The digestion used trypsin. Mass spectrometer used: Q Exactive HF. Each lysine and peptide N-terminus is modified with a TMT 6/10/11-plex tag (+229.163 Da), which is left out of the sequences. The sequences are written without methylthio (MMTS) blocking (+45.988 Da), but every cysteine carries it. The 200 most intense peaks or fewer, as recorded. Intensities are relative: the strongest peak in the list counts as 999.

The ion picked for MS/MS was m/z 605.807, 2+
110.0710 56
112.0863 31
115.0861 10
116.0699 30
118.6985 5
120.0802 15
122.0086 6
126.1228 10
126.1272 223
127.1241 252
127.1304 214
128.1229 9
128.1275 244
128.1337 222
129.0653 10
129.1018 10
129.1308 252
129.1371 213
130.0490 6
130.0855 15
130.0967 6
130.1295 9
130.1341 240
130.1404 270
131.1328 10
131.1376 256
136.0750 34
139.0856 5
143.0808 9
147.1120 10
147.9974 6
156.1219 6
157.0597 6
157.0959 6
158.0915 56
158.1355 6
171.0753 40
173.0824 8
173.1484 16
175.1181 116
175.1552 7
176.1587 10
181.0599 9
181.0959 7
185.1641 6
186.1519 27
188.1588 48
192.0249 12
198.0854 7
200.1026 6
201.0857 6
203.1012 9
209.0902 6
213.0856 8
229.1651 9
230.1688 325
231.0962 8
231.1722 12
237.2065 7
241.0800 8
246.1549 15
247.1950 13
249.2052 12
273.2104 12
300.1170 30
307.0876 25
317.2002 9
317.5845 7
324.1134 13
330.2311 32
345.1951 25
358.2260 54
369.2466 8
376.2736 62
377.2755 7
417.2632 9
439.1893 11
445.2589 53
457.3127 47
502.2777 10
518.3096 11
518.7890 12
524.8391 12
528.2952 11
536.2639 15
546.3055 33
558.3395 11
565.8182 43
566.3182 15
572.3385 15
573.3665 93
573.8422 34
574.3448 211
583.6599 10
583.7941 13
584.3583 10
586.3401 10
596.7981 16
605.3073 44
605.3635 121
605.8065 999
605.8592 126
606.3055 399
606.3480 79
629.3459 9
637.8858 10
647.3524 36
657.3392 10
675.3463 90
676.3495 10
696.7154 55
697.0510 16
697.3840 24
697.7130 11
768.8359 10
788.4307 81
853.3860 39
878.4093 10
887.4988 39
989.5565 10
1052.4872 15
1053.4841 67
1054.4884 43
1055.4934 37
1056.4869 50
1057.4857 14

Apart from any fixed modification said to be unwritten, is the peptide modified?
None to report.

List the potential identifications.
  QSTELVCR (confidence 99%)

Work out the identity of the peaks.
* 112.0863 = immonium R-17
* 126.1228 = reporter
* 126.1272 = reporter
* 127.1241 = reporter
* 127.1304 = reporter
* 128.1229 = reporter
* 128.1275 = reporter
* 128.1337 = reporter
* 129.1308 = reporter
* 129.1371 = reporter
* 130.1295 = reporter
* 130.1341 = reporter
* 130.1404 = reporter
* 131.1328 = reporter
* 131.1376 = reporter
* 158.0915 = y(1)-17
* 175.1181 = y(1)
* 230.1688 = cleaved tag
* 231.1722 = cleaved tag M+1
* 307.0876 = y(2)-17
* 324.1134 = y(2)
* 330.2311 = a(1)
* 358.2260 = b(1)
* 417.2632 = a(2)
* 445.2589 = b(2)
* 518.3096 = a(3)
* 528.2952 = b(3)-18
* 536.2639 = y(4)
* 546.3055 = b(3)
* 596.7981 = precursor-18^2+
* 605.8065 = precursor^2+
* 606.3055 = precursor^2+ M+1
* 647.3524 = a(4)
* 657.3392 = b(4)-18
* 675.3463 = b(4)
* 676.3495 = b(4) M+1
* 788.4307 = b(5)
* 853.3860 = y(7)
* 887.4988 = b(6)

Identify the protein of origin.
Conserved oligomeric Golgi complex subunit 6 (Cog6, Q68FP9, Rattus norvegicus), residues 615 to 622; it is shared, with other genes numbering 1.

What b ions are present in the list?
b1, b2, b3, b4, b5 and b6.